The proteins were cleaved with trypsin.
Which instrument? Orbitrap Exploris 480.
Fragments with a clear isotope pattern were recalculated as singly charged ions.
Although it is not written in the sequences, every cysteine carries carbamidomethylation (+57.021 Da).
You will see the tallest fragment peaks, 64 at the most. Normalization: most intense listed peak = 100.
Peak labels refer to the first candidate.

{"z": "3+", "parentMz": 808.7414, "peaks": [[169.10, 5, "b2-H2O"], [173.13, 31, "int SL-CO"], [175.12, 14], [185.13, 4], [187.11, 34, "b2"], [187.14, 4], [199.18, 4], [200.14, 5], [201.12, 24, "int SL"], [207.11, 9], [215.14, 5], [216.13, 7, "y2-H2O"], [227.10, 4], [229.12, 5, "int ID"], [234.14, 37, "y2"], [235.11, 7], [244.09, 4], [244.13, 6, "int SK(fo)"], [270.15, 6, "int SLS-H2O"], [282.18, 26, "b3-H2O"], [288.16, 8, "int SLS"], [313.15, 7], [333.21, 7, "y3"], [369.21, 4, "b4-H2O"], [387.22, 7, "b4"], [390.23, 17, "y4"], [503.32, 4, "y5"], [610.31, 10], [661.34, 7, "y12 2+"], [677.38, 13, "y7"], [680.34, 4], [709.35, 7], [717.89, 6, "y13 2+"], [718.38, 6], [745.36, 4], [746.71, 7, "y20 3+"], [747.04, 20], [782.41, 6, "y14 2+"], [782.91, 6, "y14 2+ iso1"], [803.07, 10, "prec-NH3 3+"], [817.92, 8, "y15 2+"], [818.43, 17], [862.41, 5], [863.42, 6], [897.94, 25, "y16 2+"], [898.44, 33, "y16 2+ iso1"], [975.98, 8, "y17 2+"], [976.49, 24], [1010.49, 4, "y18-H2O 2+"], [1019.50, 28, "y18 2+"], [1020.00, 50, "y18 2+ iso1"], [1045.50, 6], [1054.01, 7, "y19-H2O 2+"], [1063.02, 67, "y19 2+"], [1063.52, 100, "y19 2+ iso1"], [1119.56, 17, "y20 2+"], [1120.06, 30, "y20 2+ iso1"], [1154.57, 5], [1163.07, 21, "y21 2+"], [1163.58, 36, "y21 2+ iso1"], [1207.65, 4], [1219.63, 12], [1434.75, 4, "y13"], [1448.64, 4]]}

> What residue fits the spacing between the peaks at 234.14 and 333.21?
Gap 99.07: valine (V), residue mass 99.07.

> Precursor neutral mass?
With 1.00728 as the proton mass, (m/z − 1.00728) × 3 = 2423.202 Da.

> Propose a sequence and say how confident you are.
VSLSSK(fo)CAEIDREMISSLGVSK
Reliability: probable, 90%